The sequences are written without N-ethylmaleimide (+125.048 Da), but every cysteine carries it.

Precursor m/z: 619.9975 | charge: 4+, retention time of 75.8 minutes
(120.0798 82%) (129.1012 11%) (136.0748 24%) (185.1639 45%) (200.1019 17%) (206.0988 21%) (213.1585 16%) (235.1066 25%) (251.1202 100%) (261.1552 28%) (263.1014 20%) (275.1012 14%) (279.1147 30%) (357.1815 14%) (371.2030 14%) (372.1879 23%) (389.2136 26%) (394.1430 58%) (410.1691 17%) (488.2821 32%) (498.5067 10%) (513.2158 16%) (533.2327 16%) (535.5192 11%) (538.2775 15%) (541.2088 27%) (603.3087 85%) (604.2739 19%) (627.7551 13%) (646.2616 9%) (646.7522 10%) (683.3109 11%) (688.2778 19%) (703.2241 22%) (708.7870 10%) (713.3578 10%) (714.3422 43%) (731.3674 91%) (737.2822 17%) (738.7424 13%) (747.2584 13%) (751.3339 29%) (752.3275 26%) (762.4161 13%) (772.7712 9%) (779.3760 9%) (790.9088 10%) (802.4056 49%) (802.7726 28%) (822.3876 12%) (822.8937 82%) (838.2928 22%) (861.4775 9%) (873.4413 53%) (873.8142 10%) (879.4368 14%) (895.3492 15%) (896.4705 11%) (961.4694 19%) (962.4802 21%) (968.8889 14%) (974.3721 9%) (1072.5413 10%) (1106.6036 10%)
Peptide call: unidentified

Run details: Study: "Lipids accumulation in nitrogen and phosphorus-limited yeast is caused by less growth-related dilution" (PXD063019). Organisms in this study: Yarrowia lipolytica and Rhodotorula toruloides. Sample details: strain: IFO0880; material: cells; method: label-free data-dependent acquisition, Orbitrap Fusion Lumos. The protease used was trypsin. Fragmentation mode: HCD.